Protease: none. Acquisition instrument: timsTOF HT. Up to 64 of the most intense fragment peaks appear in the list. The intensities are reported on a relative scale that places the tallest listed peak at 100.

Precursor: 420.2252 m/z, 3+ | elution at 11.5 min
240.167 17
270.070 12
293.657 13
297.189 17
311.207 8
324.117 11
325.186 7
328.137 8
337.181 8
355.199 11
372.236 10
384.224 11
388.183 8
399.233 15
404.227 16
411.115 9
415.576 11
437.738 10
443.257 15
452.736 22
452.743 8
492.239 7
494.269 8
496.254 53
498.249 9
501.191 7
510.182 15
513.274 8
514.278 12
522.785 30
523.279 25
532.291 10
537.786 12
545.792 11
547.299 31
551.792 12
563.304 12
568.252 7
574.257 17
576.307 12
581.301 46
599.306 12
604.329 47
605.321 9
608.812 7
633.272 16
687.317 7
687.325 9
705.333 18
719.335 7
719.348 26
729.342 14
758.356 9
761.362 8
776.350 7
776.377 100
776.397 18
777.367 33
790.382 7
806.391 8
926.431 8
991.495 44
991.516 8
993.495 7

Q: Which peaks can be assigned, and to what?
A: a3 at 240.17 | b4-H2O at 337.18 | b4 at 355.20 | internal SKGD at 388.18 | y4-NH3 at 399.23 | y9 2+ at 452.74 | y10 2+ at 496.25 | b6-NH3 at 523.28 | y11 2+ at 545.79 | y5 at 547.30 | b12-H2O 2+ at 576.31 | y12 2+ at 581.30 | y6 at 604.33 | y7 at 719.35 | y8-H2O at 758.36 | y8 at 776.38 | y10 at 991.50

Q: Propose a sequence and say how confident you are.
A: PAVSKGDGMRGLA, 99%